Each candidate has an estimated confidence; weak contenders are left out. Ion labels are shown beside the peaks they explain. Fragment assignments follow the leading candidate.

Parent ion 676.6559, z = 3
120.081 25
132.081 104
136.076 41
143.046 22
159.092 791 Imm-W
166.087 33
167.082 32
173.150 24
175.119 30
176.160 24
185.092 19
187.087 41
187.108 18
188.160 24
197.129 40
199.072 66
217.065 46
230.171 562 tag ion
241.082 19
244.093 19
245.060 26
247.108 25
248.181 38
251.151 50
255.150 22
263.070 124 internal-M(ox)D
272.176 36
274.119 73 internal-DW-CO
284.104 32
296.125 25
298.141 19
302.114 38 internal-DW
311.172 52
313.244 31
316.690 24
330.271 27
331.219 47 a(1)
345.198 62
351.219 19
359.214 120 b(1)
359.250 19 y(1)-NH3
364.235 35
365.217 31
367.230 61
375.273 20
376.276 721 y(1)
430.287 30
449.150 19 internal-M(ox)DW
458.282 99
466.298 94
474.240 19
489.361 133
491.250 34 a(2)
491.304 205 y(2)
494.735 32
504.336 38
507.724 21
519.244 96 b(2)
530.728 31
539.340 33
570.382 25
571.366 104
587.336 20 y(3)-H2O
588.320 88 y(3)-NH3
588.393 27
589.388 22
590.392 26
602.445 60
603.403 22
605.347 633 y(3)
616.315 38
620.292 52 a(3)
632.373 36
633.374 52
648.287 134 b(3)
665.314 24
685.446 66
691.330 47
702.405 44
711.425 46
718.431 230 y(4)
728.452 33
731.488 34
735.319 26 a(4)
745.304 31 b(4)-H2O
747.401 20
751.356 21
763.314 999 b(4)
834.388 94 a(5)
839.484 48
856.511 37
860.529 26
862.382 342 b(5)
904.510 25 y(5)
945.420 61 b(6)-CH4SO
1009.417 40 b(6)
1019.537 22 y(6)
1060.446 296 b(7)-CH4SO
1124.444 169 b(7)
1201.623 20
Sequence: (tmt)-EC(cam)EDVM(ox)DWINDK(tmt)
Confidence in the match: confident, 99%
Other contenders: none in contention
Mods: a TMT 6/10/11-plex tag on the N-terminus, carbamidomethylation on C2, oxidation on M6 and a TMT 6/10/11-plex tag on K12; Formula: C80[13C]8H136N18[15N]2O30S2; Calculated mass: 2026.9382 Da; From protein: Spectrin alpha chain, non-erythrocytic 1 (Sptan1, P16546); Position in protein: 157-168; Organism: Mus musculus; Neutral mass: 2026.946 Da; Order not fixed by the main ion series: none

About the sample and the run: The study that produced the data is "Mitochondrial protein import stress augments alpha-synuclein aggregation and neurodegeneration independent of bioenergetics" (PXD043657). The sample originates from Mus musculus. Conditions of this sample: material: spinal cord, Triton X-100 insoluble fraction; extract: 0.5% Triton X-100 insoluble fraction. The digestion used trypsin. Note that the instrument was Orbitrap Fusion Lumos.